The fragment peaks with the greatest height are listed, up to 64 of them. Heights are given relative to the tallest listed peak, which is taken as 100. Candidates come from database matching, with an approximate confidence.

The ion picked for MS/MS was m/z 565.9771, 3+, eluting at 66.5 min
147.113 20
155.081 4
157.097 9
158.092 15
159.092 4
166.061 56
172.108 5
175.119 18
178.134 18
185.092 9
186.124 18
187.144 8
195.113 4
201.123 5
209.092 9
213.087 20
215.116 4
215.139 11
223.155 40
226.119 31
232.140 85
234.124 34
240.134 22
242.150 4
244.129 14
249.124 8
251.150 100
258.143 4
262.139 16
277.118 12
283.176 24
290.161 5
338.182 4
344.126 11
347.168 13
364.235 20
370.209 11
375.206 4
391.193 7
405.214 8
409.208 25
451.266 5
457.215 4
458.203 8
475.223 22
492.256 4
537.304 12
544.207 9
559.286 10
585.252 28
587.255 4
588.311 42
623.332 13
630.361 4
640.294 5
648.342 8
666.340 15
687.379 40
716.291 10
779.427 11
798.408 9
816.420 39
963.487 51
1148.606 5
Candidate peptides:
#1 IHLSPGKFEVLQDGR: very high
PTMs: none
Calculated mass: 1694.9104 Da
Measured neutral mass: 1694.909 Da
Residues the ladder does not order: I1-H2, G6-K7
Ions assigned: 155.081: internal PG | 157.097: internal SP-CO | 158.092: y1-NH3 | 175.119: y1 | 185.092: internal SP | 186.124: internal GK | 201.123: internal LS | 215.116: y2-NH3 | 223.155: a2 | 232.140: y2 | 242.150: internal LQ | 249.124: internal FE-CO | 251.150: b2 | 277.118: internal FE | 283.176: internal PGK | 338.182: internal HLS | 347.168: y3 | 364.235: b3 | 370.209: internal SPGK | 405.214: internal KFE | 451.266: b4 | 457.215: y4-H2O | 458.203: y4-NH3 | 475.223: y4 | 559.286: internal PGKFE | 588.311: y5 | 623.332: y11 2+ | 687.379: y6 | 798.408: y7-H2O | 816.420: y7 | 963.487: y8 | 1148.606: y10

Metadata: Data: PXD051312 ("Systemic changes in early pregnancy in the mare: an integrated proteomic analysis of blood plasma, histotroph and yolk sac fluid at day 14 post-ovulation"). The sample originates from Equus caballus. The proteins underwent trypsin digestion. Fragmentation used: HCD.